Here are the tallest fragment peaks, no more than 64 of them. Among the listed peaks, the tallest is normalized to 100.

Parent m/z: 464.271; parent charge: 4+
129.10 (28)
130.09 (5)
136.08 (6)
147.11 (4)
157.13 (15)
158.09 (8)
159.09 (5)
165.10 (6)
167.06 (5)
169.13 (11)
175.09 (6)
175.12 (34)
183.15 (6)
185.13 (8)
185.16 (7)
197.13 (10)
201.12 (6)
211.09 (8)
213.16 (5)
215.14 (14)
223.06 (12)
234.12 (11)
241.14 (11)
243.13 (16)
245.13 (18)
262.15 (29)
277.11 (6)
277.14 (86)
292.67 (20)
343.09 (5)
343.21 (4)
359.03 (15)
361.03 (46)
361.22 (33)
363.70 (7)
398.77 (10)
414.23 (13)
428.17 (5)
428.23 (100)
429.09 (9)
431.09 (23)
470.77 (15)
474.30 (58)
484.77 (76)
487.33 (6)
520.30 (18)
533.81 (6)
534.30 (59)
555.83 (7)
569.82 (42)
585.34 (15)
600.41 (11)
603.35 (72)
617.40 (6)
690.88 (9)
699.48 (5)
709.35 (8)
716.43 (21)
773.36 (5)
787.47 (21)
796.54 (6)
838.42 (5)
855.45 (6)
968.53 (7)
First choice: RRVGDAAELVAIELVSR
Conf.: confident
Close rivals: none
Elemental formula: C79H140N26O25
Share of listed intensity explained: 62%
Source protein: Large ribosomal subunit protein bL17 (rplQ, A0A0K2GAN0)
Taxon: Nitrospira moscoviensis
Measured neutral mass: 1853.055 Da
Residues the ladder does not order: R1-D5
Assignments: [(157.13, "internal-AI-28"), (158.09, "y1-17"), (175.12, "y1"), (185.13, "internal-AI"), (185.16, "internal-LV-28"), (213.16, "internal-LV"), (215.14, "internal-EL-28"), (243.13, "internal-EL"), (245.13, "y2-17"), (262.15, "y2"), (292.67, "b5(2+)"), (343.21, "y3-18"), (361.22, "y3"), (363.70, "b7(2+)"), (428.23, "b8(2+)"), (474.30, "y4"), (484.77, "b9(2+)"), (534.30, "b10(2+)"), (555.83, "y10-18(2+)"), (569.82, "b11(2+)"), (585.34, "y5-18"), (603.35, "y5"), (690.88, "b13(2+)"), (716.43, "y6"), (787.47, "y7"), (838.42, "b8-17"), (855.45, "b8"), (968.53, "b9")]

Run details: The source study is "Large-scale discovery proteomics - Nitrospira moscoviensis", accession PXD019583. Taxon: Nitrospira moscoviensis. Experimental condition: strain: M-1; genome: NZ_CP011801.1; material: cells; medium: NOB mineral salts medium with nitrite; setting: membrane bioreactor, steady state; extract: membrane protein fraction (DDM solubilised). For digestion, trypsin was used. Spectra from Q Exactive.